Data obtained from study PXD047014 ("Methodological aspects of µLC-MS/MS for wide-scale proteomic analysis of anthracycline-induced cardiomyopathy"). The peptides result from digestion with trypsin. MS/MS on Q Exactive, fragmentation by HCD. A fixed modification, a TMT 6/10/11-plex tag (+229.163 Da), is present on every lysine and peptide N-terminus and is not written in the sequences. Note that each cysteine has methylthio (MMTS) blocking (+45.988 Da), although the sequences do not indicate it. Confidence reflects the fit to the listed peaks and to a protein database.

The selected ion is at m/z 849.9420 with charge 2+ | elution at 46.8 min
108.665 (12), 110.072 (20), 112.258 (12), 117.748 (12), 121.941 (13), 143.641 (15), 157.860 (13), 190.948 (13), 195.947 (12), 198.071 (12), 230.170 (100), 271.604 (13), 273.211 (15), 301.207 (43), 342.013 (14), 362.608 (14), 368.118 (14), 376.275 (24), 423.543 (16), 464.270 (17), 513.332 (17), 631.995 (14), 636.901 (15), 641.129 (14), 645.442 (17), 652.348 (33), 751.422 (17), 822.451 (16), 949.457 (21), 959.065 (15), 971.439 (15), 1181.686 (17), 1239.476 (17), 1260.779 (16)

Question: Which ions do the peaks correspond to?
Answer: 230.17 intact tag, 301.21 b1, 652.35 b4, 376.28 y1, 110.07 immonium H, 751.42 b5, 464.27 b2, 513.33 y2, 822.45 b6, 273.21 a1

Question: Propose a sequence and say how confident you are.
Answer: AYSTVATNCHK
Certainty: almost certain, 99%

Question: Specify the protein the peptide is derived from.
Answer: Titin (Q28733), residues 3929 to 3939.